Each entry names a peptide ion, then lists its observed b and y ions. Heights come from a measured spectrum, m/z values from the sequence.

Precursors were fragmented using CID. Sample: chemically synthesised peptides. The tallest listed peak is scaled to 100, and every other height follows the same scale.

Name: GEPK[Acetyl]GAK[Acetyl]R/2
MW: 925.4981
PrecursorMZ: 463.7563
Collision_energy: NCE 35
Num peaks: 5
187.0713 2 b2
370.7243 100 y6 2+
454.2296 9 b4
473.2831 3 y4
740.4413 8 y6

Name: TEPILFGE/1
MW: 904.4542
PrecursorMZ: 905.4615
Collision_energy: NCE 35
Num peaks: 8
328.1503 1 b3
352.1503 1 y3
441.2344 4 b4
465.2344 8 y4
554.3184 21 b5
675.3712 100 y6
701.3868 57 b6
758.4083 18 b7

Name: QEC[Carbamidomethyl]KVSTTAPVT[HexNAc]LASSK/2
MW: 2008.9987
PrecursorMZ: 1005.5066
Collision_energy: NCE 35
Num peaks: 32
321.1768 15 y3
392.2140 30 y4
418.1391 11 b3
505.2980 13 y5
538.7953 2 y9 2+
546.2341 21 b4
551.7635 2 b10 2+
601.2977 4 b11 2+
639.8430 2 y11 2+
645.3025 33 b5
683.3590 2 y12 2+
732.3345 28 b6
732.8932 10 y13 2+
796.9407 8 y14 2+
809.4251 2 y6
833.3822 19 b7
845.4218 1 b14 2+
876.9561 100 y15 2+
888.9379 1 b15 2+
932.4539 8 b16 2+
934.4299 31 b8
941.4774 3 y16 2+
1076.5834 33 y9
1102.5198 2 b10
1177.6311 13 y10
1201.5881 17 b11
1278.6787 22 y11
1365.7108 89 y12
1464.7792 28 y13
1592.8741 5 y14
1689.8364 3 b14
1752.9048 2 y15

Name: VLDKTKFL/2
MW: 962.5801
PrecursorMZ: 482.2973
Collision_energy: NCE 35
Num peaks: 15
213.1598 23 b2
279.1703 23 y2
328.1867 9 b3
376.2211 27 y6 2+
407.2653 23 y3
416.7500 50 b7 2+
432.7631 45 y7 2+
456.2816 9 b4
508.3130 14 y4
557.3293 9 b5
636.4079 18 y5
685.4243 27 b6
751.4349 100 y6
832.4927 5 b7
864.5189 14 y7

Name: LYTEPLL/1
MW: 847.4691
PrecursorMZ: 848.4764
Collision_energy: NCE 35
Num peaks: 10
245.1860 2 y2
277.1547 3 b2
342.2387 100 y3
378.2024 5 b3
471.2813 9 y4
507.2449 17 b4
572.3290 13 y5
604.2977 5 b5
717.3818 43 b6
735.3923 3 y6

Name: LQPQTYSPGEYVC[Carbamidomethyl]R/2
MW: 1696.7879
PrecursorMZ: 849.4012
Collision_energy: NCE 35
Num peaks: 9
597.2814 2 y4
728.8299 100 y12 2+
731.3723 4 b6
818.4043 3 b7
880.3982 7 y7
967.4302 9 y8
1130.4935 3 y9
1231.5413 3 y10
1456.6526 8 y12

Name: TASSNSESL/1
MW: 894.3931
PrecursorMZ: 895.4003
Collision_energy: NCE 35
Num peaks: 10
347.1561 5 b4
435.2086 4 y4
461.1991 25 b5
548.2311 18 b6
549.2515 27 y5
636.2835 33 y6
677.2737 69 b7
723.3156 100 y7
764.3057 89 b8
794.3527 9 y8

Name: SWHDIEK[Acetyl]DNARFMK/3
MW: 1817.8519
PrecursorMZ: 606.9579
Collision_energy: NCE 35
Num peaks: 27
263.6059 3 b4 2+
274.1186 6 b2
383.7051 8 y6 2+
384.6692 2 b6 2+
411.1775 6 b3
425.2217 2 y3
441.2185 2 y7 2+
469.7220 1 b7 2+
526.2045 11 b4
527.2354 2 b8 2+
581.3228 6 y4
584.2569 2 b9 2+
590.7926 8 y9 2+
639.2885 4 b5
647.3347 11 y10 2+
652.3599 1 y5
697.8260 4 b11 2+
704.8481 46 y11 2+
766.4028 3 y6
768.3311 4 b6
771.3602 7 b12 2+
773.3776 100 y12 2+
836.8805 11 b13 2+
881.4298 2 y7
938.4366 1 b7
1053.4636 3 b8
1293.6620 1 y10

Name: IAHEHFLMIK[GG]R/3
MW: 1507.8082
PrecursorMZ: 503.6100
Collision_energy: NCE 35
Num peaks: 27
175.1190 4 y1
185.1284 2 b2
226.1186 1 b4 2+
265.6741 1 y3 2+
294.6481 3 b5 2+
322.1874 3 b3
331.1943 5 y4 2+
368.1823 22 b6 2+
387.7364 4 y5 2+
417.2568 15 y2
424.7243 37 b7 2+
451.2299 4 b4
461.2706 9 y6 2+
490.2446 15 b8 2+
530.3409 22 y3
546.7866 13 b9 2+
588.2889 12 b5
594.3214 6 y8 2+
661.3814 35 y4
662.8508 32 y9 2+
667.8555 4 b10 2+
698.3693 100 y10 2+
735.3573 6 b6
774.4655 8 y5
848.4413 2 b7
921.5339 1 y6
979.4818 2 b8

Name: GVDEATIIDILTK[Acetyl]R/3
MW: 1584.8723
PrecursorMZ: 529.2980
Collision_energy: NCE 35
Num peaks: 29
157.0972 5 b2
175.1190 7 y1
223.6397 3 y3 2+
272.1241 3 b3
280.1818 4 y4 2+
336.7238 7 y5 2+
345.2245 16 y2
394.2372 10 y6 2+
401.1667 9 b4
446.2722 62 y3
450.7793 19 y7 2+
472.2038 20 b5
507.3213 29 y8 2+
557.8452 4 y9 2+
559.3562 37 y4
573.2515 7 b6
593.3637 4 y10 2+
657.8850 7 y11 2+
672.4403 11 y5
686.3356 12 b7
706.3876 46 b13 2+
715.3985 100 y12 2+
764.9327 8 y13 2+
787.4672 10 y6
799.4196 8 b8
900.5513 6 y7
914.4465 17 b9
1013.6354 1 y8
1027.5306 16 b10